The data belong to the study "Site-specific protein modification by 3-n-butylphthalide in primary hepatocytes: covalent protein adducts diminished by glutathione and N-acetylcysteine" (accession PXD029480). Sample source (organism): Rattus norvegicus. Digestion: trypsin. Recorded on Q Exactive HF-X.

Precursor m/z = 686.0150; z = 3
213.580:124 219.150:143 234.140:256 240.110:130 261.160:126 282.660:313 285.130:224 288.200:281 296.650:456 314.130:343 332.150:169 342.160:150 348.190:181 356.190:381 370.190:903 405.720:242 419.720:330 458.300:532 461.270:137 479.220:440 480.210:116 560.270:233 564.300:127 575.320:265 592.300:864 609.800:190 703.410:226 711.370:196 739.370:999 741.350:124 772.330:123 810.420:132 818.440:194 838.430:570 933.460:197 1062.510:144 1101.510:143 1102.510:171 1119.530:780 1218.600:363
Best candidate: HGHFLFVVGEDDKNLNSK - firm, 99%
Mods: none
Monoisotopic mass: 2055.0174 Da
Precursor mass error: +2.8 ppm
Bonds covered: 13 of 17
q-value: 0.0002
Source protein: Bile acid-CoA:amino acid N-acyltransferase (Baat, Q63276)
Residues: 317-334
Taxon: Rattus norvegicus
Peak identities:
b4²⁺ 240.110
FL internal 261.160
b5²⁺ 296.650
b3-H2O 314.130
b3 332.150
y3 348.190
b6²⁺ 370.190
b7²⁺ 419.720
y4 461.270
b4 479.220
y10²⁺ 560.270
y5 575.320
b5 592.300
y11²⁺ 609.800
y6 703.410
a6 711.370
b6 739.370
b13²⁺ 741.350
y7 818.440
b7 838.430
y8 933.460
y9 1062.510
y10-H2O 1101.510
y10-NH3 1102.510
y10 1119.530
y11 1218.600